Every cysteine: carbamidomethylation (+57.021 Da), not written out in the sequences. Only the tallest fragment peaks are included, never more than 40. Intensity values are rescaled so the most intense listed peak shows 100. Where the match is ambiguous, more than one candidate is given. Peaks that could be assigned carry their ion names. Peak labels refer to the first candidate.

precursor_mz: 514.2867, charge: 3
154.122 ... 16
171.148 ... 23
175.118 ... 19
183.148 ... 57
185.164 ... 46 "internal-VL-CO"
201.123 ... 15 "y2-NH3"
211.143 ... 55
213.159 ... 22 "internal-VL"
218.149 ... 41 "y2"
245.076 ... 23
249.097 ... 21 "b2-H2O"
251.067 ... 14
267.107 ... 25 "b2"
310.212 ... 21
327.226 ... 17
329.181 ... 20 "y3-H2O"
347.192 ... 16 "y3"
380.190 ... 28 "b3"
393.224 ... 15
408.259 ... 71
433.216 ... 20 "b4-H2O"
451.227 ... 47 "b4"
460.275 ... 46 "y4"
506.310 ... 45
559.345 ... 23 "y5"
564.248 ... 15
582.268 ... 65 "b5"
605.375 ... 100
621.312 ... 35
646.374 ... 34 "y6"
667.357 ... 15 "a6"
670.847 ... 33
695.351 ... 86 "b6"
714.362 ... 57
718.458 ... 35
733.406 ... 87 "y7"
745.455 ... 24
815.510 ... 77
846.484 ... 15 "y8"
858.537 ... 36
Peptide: EHLAMLLSSVLEAK - 0.90
Modifications: none
Formula: C68H117N17O21S
Monoisotopic mass: 1539.8331 Da
Precursor mass error: +3.4 ppm
Measured neutral mass: 1539.838 Da

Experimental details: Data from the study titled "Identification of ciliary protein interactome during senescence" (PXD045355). Species: Homo sapiens. The sample: strain: RPTEC/TERT1; material: renal proximal tubular epithelial cells; genotype: APEX2 only; extract: streptavidin enrichment of biotinylated proteins. Proteolysis was carried out with trypsin. These spectra were measured on Q Exactive.